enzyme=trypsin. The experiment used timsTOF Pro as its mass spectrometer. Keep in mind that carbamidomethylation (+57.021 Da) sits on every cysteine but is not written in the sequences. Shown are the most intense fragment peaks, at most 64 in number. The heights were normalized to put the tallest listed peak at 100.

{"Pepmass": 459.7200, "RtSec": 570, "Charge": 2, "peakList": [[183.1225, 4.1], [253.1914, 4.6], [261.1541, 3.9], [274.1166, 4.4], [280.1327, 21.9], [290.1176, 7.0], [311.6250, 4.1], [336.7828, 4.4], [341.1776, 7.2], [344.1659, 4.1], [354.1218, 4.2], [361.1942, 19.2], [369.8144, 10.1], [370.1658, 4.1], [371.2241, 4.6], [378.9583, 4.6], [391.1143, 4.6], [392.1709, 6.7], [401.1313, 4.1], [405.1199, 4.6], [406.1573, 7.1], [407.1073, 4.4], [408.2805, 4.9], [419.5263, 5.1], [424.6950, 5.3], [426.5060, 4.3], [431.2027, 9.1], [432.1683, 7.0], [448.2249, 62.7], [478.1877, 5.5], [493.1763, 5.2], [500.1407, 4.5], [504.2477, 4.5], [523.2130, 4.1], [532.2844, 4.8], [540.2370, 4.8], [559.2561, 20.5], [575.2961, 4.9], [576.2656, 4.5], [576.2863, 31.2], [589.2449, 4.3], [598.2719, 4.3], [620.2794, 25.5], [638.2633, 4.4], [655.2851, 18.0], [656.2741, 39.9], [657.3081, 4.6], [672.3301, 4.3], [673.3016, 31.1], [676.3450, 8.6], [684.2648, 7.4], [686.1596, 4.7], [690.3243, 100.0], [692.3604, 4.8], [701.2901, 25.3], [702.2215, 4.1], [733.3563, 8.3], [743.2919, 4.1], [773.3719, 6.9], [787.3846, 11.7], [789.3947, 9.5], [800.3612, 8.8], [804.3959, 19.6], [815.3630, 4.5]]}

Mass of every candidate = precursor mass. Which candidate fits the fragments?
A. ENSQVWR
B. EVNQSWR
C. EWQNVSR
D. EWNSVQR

EVNQSWR, option B. The number of matched b and y ions is 2 for A, 5 for B, 2 for C and 1 for D.

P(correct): 99%
What each peak is: y5 = 690.3243 | y3 = 448.2249 | y4 = 576.2863 | y5-NH3 = 673.3016 | y4-NH3 2+ = 280.1327 | y4-NH3 = 559.2561 | y2 = 361.1942 | y6 = 789.3947 | y3-NH3 = 431.2027 | b5-H2O = 540.2370 | internal-SW = 274.1166 | y2-NH3 = 344.1659